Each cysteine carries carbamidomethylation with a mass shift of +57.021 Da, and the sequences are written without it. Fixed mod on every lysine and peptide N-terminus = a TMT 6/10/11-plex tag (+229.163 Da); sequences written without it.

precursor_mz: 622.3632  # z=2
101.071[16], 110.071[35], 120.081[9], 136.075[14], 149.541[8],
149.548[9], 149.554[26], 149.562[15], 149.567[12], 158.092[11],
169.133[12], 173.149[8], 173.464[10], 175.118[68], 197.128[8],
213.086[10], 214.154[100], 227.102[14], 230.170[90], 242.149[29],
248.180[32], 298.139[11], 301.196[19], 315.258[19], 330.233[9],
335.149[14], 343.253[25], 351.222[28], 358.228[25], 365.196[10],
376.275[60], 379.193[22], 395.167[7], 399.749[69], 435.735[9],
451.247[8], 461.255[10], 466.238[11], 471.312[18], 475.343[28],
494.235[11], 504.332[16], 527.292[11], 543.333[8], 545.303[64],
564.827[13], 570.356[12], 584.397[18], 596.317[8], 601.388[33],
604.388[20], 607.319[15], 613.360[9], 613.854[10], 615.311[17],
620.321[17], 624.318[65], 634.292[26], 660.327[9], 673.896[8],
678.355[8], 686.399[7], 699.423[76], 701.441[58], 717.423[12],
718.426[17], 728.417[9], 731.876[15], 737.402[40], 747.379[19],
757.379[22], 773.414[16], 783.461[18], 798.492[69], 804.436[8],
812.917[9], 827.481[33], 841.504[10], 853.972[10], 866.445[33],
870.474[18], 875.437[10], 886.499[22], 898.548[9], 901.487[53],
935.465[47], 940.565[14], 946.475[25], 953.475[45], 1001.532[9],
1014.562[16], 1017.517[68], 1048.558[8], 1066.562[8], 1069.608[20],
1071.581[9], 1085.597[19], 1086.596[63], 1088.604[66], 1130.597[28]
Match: QLLDQLER
Confidence: near certain, 99%
Chemical formula: C51[13C]4H95N14[15N]O17
Monoisotopic mass: 1242.7135 Da
Precursor mass error: -1.3 ppm
Fragment annotation: 101.071 -> immonium Q | 158.092 -> y1-NH3 | 175.118 -> y1 | 230.170 -> cleaved tag | 330.233 -> a1 | 358.228 -> b1 | 471.312 -> b2 | 527.292 -> y4-H2O | 545.303 -> y4 | 584.397 -> b3 | 613.360 -> precursor-H2O++ | 613.854 -> precursor-NH3++ | 660.327 -> y5 | 699.423 -> b4 | 773.414 -> y6 | 827.481 -> b5 | 886.499 -> y7 | 940.565 -> b6 | 1069.608 -> b7
Likely interfering peptide: SSGYIESLPPEVK (3+, m/z 622.02): 376.275 -> y1 | 461.255 -> b3 | 475.343 -> y2 | 604.388 -> y3 | 624.318 -> b4 | 701.441 -> y4 | 737.402 -> b5 | 798.492 -> y5 | 866.445 -> b6 | 953.475 -> b7 | 1066.562 -> b8

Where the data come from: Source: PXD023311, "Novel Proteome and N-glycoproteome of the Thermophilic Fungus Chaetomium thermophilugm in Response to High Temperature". In terms of species, the sample is from Thermochaetoides thermophila. Conditions of this sample: strain: CGMCC 3.17990; material: mycelium; medium: CCM medium; time: 3 days growth; temperature: 30, 50 and 55 °C mixed in one TMT set; fraction: 16. Digestion of the proteins employed trypsin. Fragmentation was carried out by HCD, with Q Exactive Plus as the instrument.